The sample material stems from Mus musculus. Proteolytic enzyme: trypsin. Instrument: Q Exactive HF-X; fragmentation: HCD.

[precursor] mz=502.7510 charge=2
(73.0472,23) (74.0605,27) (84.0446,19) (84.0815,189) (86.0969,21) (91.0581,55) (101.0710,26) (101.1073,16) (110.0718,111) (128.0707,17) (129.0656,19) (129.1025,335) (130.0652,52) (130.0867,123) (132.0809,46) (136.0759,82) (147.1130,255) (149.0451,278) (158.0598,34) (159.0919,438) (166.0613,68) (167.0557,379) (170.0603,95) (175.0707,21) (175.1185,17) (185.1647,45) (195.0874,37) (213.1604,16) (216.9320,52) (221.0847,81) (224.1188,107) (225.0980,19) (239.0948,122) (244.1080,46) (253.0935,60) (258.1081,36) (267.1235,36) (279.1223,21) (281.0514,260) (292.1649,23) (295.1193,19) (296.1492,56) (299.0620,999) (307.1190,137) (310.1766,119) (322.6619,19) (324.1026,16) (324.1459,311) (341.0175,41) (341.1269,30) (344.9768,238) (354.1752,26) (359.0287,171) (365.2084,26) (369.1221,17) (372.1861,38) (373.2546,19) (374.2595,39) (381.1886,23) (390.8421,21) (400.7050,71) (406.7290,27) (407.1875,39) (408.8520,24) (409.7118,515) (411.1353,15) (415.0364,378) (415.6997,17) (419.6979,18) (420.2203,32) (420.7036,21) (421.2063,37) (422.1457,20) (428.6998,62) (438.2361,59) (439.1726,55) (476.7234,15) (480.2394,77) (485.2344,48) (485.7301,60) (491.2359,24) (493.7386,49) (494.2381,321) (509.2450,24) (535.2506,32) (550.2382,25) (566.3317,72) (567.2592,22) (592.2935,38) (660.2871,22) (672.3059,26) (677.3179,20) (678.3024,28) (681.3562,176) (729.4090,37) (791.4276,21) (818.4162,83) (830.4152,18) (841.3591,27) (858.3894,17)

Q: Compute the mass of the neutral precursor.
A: Applying (m/z − 1.00728) × 2 yields 1003.487 Da.

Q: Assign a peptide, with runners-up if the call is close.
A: {"WHDKQYK": "99%"}

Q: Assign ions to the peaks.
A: 409.7118 -> y6(2+); 159.0919 -> imm. W; 129.1025 -> y1-H2O; 494.2381 -> prec-NH3(2+); 324.1459 -> b2; 147.1130 -> y1; 84.0815 -> imm. K-NH3; 681.3562 -> y5; 130.0867 -> y1-NH3; 310.1766 -> y2; 110.0718 -> imm. H; 818.4162 -> y6; 136.0759 -> imm. Y; 566.3317 -> y4; 400.7050 -> y6-H2O(2+); 438.2361 -> y3; 296.1492 -> a2; 439.1726 -> b3; 372.1861 -> int. DKQ; 421.2063 -> y3-NH3; 535.2506 -> int. DKQY; 678.3024 -> b5-NH3; 841.3591 -> b6-NH3; 101.0710 -> imm. Q; 550.2382 -> b4-NH3; 509.2450 -> int. HDKQ; 292.1649 -> y2-H2O; 381.1886 -> int. HDK; 677.3179 -> b5-H2O; 84.0446 -> imm. Q-NH3; 858.3894 -> b6; 101.1073 -> imm. K

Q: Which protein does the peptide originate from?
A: Small ribosomal subunit protein uS12 (Rps23, P62267), residues 22 to 28.

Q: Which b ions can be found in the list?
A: b2, b3 and b6.

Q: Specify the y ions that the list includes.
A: y1, y2, y3, y4, y5 and y6.

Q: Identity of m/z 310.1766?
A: The ion at m/z 310.1766 is y2, corresponding to the last 2 residues (YK), charge 1+.